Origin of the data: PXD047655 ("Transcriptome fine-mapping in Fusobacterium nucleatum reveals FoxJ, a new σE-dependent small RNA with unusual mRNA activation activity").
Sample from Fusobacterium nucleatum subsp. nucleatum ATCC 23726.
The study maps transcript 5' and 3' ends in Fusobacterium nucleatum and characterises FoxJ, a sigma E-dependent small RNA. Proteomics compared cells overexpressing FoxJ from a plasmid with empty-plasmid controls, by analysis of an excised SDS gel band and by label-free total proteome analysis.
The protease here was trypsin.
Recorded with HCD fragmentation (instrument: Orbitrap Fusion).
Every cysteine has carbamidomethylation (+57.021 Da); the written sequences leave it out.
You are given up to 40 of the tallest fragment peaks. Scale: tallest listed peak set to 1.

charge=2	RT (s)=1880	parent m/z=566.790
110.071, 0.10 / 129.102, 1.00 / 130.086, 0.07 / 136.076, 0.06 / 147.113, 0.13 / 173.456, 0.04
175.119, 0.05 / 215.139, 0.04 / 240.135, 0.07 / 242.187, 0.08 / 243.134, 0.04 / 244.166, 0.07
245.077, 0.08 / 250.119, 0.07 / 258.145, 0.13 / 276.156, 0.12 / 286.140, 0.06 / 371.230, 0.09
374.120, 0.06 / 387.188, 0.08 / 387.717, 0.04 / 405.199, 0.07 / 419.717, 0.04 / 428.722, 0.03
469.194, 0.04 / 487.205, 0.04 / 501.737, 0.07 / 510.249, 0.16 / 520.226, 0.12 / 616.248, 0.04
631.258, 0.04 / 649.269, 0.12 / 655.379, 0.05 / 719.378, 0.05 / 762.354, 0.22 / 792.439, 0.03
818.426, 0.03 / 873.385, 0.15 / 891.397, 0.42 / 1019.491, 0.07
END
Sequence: IKEIEDEEK [99%]
PTMs: none; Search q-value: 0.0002; Protein match: Peptidase C26 (HMPREF0397_0372, D5RAY7); Position in protein: 273-281; Taxon: Fusobacterium nucleatum; Observed mass: 1131.565 Da
Annotation: 129.10 [y1-H2O]; 891.40 [y7]; 762.35 [y6]; 510.25 [y8²⁺]; 873.39 [y7-H2O]; 258.15 [y2-H2O]; 147.11 [y1]; 649.27 [y5]; 276.16 [y2]; 520.23 [y4]; 371.23 [b3]; 387.19 [y3-H2O]; 242.19 [b2]; 245.08 [int. ED]; 1019.49 [y8]; 501.74 [y8-NH3²⁺]; 405.20 [y3]; 130.09 [y1-NH3]; 374.12 [int. EDE]; 631.26 [y5-H2O]; 243.13 [int. EI]; 487.21 [int. EIED]; 215.14 [int. EI-CO]